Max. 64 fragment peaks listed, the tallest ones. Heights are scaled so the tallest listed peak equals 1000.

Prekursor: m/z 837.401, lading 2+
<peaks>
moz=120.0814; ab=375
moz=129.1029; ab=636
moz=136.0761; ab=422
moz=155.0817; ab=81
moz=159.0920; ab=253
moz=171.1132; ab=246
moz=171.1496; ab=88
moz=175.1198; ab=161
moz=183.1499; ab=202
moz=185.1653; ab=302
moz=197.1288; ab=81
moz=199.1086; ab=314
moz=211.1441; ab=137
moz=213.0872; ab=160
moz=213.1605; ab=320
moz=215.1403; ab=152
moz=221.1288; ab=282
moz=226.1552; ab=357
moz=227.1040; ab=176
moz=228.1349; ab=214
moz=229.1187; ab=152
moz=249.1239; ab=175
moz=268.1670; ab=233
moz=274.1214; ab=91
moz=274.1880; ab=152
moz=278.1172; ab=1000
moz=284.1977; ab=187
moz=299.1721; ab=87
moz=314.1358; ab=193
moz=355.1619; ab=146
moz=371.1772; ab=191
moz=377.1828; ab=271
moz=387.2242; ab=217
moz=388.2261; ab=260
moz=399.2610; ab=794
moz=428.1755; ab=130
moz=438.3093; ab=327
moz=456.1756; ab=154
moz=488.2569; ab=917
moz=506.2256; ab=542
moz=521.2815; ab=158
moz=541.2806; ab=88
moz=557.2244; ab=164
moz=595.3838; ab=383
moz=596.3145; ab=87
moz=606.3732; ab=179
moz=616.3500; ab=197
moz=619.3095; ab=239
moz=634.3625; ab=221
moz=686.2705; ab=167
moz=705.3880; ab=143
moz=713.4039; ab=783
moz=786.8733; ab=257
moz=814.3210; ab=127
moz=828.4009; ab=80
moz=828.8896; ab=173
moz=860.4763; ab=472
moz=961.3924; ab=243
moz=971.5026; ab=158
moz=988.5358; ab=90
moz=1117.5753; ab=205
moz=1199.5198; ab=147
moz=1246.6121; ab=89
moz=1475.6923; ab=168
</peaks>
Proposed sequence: TPDNEEQFPKPLC(cam)V - confident, 99%
Chemical formula: C73H112N18O25S
Source protein: Protein disulfide-isomerase (NEMVEDRAFT_v1g218982, A7SXD7)
Position in protein: 240-253
Peptide ends: one end was not made by the enzyme
Order taken from the database: P11-L12, C13-V14
Assignments:
- 120.0814: Imm-F
- 171.1132: a2
- 183.1499: int. PL-CO
- 199.1086: b2
- 211.1441: int. PL
- 213.0872: int. PD
- 226.1552: int. PK
- 274.1214: int. LC(cam)
- 278.1172: y2
- 314.1358: b3
- 371.1772: int. PLC(cam)
- 428.1755: b4
- 456.1756: int. PDNE
- 488.2569: y4
- 557.2244: b5
- 616.3500: y5
- 686.2705: b6
- 713.4039: y6
- 786.8733: y13++
- 814.3210: b7
- 828.4009: precursor-H2O++
- 828.8896: precursor-NH3++
- 860.4763: y7
- 961.3924: b8
- 971.5026: y8-NH3
- 988.5358: y8
- 1117.5753: y9
- 1246.6121: y10
- 1475.6923: y12

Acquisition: Biological source: Nematostella vectensis. The proteins underwent trypsin digestion. These are HCD spectra acquired on Q Exactive.